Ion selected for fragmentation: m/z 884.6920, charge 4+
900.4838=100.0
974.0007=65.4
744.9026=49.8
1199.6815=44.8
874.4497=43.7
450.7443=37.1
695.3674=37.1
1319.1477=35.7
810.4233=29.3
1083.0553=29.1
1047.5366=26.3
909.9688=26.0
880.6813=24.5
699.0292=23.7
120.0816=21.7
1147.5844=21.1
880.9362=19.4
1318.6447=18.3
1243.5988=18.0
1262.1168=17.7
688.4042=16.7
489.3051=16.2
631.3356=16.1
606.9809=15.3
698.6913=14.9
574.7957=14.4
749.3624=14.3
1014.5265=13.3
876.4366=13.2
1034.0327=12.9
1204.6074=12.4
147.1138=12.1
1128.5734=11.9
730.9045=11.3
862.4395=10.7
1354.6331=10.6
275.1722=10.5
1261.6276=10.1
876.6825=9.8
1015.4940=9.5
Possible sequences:
  RARTSFTAEQLQVMQAQFAQDNNPDAQTLQK (prob. 99%)
Calculated mass: 3534.7274 Da
Precursor mass error: +3.3 ppm
Intensity explained: 78%
Taxon: Homo sapiens
Neutral mass: 3534.739 Da
Order taken from the database: R1-Q10, P24-D25, A26-Q27, T28-L29
Marked peaks: 120.08 -> immonium F, 147.11 -> y1, 275.17 -> y2, 450.74 -> y8++, 489.31 -> y4, 574.80 -> b10++, 606.98 -> b16+++, 631.34 -> b11++, 688.40 -> y6, 695.37 -> b12++, 698.69 -> b18+++, 699.03 -> b18+++ 13C, 744.90 -> b13++, 810.42 -> b14++, 874.45 -> b15++, 900.48 -> y8, 909.97 -> b16++, 974.00 -> b17++, 1014.53 -> y9, 1047.54 -> b18++, 1083.06 -> b19++, 1128.57 -> y10, 1204.61 -> b21++, 1243.60 -> y11, 1261.63 -> b22++, 1318.64 -> b23++, 1319.15 -> b23++ 13C, 1354.63 -> y12-NH3

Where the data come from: The sample under study is from Homo sapiens. Digested with trypsin. Fragmentation: HCD.